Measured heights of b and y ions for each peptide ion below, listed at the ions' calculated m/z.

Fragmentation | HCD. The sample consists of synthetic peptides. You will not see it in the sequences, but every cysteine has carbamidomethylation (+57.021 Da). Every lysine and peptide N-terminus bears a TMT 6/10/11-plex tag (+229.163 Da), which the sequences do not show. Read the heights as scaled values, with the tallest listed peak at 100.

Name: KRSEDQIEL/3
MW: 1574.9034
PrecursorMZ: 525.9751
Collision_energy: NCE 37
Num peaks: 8
132.1019 13 y1
261.1445 1 y2
372.2682 1 b2^2+
480.3055 4 b4^2+
537.8190 100 b5^2+
601.8483 89 b6^2+
658.3903 14 b7^2+
722.9116 11 b8^2+

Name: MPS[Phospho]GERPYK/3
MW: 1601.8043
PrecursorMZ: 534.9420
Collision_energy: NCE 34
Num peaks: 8
318.6996 39 y3^2+
361.2107 67 b1
376.2757 37 y1
396.7501 30 y4^2+
484.2171 2 b6^2+
489.7821 42 y6^2+
539.3391 23 y2
636.3918 100 y3

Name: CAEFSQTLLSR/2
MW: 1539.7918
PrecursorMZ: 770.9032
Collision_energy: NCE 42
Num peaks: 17
175.1190 86 y1
262.1510 17 y2
375.2350 10 y3
390.2009 54 b1
461.2380 29 b2
488.3191 18 y4
589.3668 12 y5
590.2806 100 b3
737.3490 51 b4
804.4574 11 y7
824.3810 32 b5
951.5258 26 y8
952.4396 27 b6
1053.4873 20 b7
1080.5684 10 y9
1151.6055 12 y10
1366.6874 7 b10

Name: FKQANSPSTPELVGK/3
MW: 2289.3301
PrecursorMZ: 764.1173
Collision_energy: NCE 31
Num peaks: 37
367.7519 5 b2^2+
376.2757 18 y1
377.2386 5 b1
431.7812 10 b3^2+
433.2972 98 y2
436.2762 36 y6^2+
467.2997 13 b4^2+
486.8000 6 y7^2+
524.3212 44 b5^2+
532.3656 59 y3
567.8372 85 b6^2+
578.8424 12 y9^2+
616.3636 4 b7^2+
622.3584 3 y10^2+
645.4497 37 y4
659.8796 56 b8^2+
679.3799 10 y11^2+
710.4034 100 b9^2+
734.4965 4 b2
758.9298 1 b10^2+
774.4922 14 y5
823.4511 32 b11^2+
862.5551 4 b3
871.5450 86 y6
879.9932 19 b12^2+
929.5273 8 b13^2+
933.5922 3 b4
957.5566 3 y14^2+
958.0381 5 b14^2+
972.5927 6 y7
1047.6351 8 b5
1059.6248 8 y8
1134.6671 10 b6
1156.6775 10 y9
1243.7096 2 y10
1318.7520 2 b8
1419.7997 2 b9

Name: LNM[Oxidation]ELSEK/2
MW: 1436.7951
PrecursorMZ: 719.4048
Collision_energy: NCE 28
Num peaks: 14
343.2543 100 b1
376.2757 91 y1
457.2972 40 b2
505.3183 25 y2
592.3503 56 y3
604.3326 9 b3
705.4344 51 y4
733.3752 28 b4
834.4770 24 y5
846.4592 14 b5
933.4913 6 b6
981.5124 10 y6
1062.5339 15 b7
1095.5553 19 y7

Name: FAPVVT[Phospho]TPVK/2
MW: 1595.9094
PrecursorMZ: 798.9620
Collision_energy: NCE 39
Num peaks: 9
376.2757 59 y1
377.2386 95 b1
448.2757 100 b2
475.3441 5 y2
545.3285 11 b3
572.3969 70 y3
644.3969 27 b4
673.4446 20 y4
743.4653 10 b5

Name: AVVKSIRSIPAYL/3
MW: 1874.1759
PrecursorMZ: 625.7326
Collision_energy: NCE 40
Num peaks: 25
132.1019 45 y1
295.1652 100 y2
301.2073 73 b1
366.2024 4 y3
400.2757 49 b2
428.8047 37 b4^2+
463.2551 39 y4
472.3207 44 b5^2+
499.3441 21 b3
528.8627 39 b6^2+
606.9133 25 b7^2+
650.4293 28 b8^2+
688.9268 7 y10^2+
706.9713 34 b9^2+
738.4610 8 y11^2+
755.4977 28 b10^2+
787.9952 10 y12^2+
791.0162 38 b11^2+
819.4723 4 y7
856.6021 3 b4
872.5479 6 b12^2+
932.5564 3 y8
1019.5884 10 y9
1212.8192 1 b7
1376.8463 3 y10